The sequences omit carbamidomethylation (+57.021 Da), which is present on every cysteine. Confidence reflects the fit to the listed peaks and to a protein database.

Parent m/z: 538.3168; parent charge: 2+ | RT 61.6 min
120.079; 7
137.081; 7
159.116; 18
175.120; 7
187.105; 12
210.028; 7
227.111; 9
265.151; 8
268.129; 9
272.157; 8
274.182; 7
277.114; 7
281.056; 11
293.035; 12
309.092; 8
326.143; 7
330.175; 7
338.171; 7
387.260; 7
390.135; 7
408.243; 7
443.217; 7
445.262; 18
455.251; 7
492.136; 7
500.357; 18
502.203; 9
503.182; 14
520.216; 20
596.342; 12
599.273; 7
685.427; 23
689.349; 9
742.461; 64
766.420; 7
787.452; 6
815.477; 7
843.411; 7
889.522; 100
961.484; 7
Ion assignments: immonium F 120.079, y1 175.120, b2 187.105, y8++ 445.262, y4 500.357, y6 685.427, b7 689.349, y7 742.461, y8 889.522
Leading candidate: SVFGGQLVLR
Confidence: confident, 99%
Modified residues: none
Chemical formula: C49H82N14O13
Theoretical neutral mass: 1074.6186 Da
Matched intensity: 49%
Backbone bonds with an ion: 6 of 9
Order not fixed by the main ion series: S1-V2, G5-Q6, V8-L9

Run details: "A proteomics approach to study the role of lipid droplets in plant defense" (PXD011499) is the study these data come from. Sample source (organism): Arabidopsis thaliana. The study asks whether lipid droplets take part in plant immunity. Lipid droplets were isolated from Arabidopsis leaves infected with Pseudomonas syringae pv. tomato DC3000 avrRpm1 (24 h and 72 h) and from senescent leaves, and their proteomes were analysed. Only one run is deposited. Experimental condition: material: leaf lipid droplets. The peptides result from digestion with trypsin. Which instrument? TripleTOF 5600.